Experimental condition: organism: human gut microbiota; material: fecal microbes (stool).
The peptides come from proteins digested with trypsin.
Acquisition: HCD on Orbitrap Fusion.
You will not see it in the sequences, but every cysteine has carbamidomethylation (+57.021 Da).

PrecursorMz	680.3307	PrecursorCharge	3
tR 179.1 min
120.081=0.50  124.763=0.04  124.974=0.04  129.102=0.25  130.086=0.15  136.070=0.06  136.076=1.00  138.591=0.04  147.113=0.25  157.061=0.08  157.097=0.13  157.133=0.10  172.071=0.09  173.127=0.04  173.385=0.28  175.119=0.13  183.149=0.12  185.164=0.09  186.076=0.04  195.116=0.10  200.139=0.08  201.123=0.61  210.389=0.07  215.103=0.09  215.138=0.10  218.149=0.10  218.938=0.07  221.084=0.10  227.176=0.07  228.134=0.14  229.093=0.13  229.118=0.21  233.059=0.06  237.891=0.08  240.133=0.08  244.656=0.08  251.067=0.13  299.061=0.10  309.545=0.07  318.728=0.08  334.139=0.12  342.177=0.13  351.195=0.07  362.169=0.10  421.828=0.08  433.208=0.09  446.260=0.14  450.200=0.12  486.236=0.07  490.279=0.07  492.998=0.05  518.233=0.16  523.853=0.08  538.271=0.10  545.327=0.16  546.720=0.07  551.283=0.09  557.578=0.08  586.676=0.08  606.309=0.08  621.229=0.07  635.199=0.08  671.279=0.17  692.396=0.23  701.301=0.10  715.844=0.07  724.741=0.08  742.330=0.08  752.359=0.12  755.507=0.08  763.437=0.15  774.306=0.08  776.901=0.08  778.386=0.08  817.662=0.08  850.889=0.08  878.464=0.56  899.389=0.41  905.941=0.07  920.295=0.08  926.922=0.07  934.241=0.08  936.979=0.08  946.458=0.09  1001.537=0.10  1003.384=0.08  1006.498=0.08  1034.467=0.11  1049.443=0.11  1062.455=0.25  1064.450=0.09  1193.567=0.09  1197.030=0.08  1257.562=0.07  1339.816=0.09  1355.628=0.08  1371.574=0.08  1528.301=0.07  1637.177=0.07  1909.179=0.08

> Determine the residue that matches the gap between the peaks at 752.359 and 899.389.
With a residue mass of 147.035, methionine (M) with oxidation matches the gap of 147.030.

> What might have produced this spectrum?
DLGVHTEM(ox)YVDAFVDIAK (confident)

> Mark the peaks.
- 147.113: y1+
- 218.149: y2+
- 446.260: y4+
- 545.327: y5+
- 692.396: y6+
- 763.437: y7+
- 878.464: y8+
- 905.941: y16++
- 229.118: b2+
- 752.359: b7+
- 899.389: b8+
- 450.200: b8++
- 1062.455: b9+
- 129.102: y1-H2O+
- 130.086: y1-NH3+
- 200.139: y2-H2O+
- 201.123: a2+
- 1034.467: a9+
- 157.097: internal GV
- 215.103: internal VD
- 334.139: internal DAF
- 362.169: internal FVD
- 433.208: internal VDAF
- 120.081: immonium F
- 136.076: immonium Y

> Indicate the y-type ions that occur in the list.
y1, y2, y4, y5, y6, y7, y8 and y16.

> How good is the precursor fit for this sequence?
m/z (calc) = 680.3312; error = -0.7 ppm.

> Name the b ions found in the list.
b2, b7, b8 and b9.

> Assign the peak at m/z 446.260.
m/z 446.260 is identified as y4+, representing the last 4 residues (DIAK), charge 1+.